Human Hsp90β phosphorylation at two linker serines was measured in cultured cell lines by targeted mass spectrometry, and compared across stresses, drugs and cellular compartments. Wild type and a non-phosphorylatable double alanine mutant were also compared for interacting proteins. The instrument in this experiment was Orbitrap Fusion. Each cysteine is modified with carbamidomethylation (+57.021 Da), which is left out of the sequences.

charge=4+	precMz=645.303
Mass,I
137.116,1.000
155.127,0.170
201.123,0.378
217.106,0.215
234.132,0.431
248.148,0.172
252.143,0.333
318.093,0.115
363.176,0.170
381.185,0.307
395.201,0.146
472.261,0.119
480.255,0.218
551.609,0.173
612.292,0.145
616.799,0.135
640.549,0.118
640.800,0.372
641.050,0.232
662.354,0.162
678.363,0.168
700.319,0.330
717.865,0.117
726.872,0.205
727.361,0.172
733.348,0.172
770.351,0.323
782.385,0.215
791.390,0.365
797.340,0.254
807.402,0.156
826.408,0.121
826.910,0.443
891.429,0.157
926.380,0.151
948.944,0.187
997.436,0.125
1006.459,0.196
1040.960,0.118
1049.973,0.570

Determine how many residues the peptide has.
Peptide length = 21 residues.

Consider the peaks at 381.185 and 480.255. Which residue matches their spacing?
Here the gap is 99.070, a match for valine (V) with its residue mass of 99.068.

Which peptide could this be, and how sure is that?
- DK(+8)EVSDDEAEEK(+8)EDK(+8)EEEK(+8)EK(+8) [secure, 99%]

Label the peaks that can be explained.
* 137.116 = y1-H2O
* 155.127 = y1
* 234.132 = b2-H2O
* 252.143 = b2
* 318.093 = int SDD
* 363.176 = b3-H2O
* 381.185 = b3
* 395.201 = y6-H2O²⁺
* 472.261 = y7²⁺
* 480.255 = b4
* 551.609 = y13³⁺
* 640.800 = prec-H2O⁴⁺
* 641.050 = prec-NH3⁴⁺
* 662.354 = y10²⁺
* 678.363 = y5
* 700.319 = y17³⁺
* 717.865 = y11-H2O²⁺
* 726.872 = y11²⁺
* 733.348 = y18³⁺
* 782.385 = y12-H2O²⁺
* 791.390 = y12²⁺
* 797.340 = b7
* 807.402 = y6
* 826.910 = y13²⁺
* 891.429 = y14²⁺
* 926.380 = b8
* 948.944 = y15²⁺
* 1006.459 = y16²⁺
* 1040.960 = y17-H2O²⁺
* 1049.973 = y17²⁺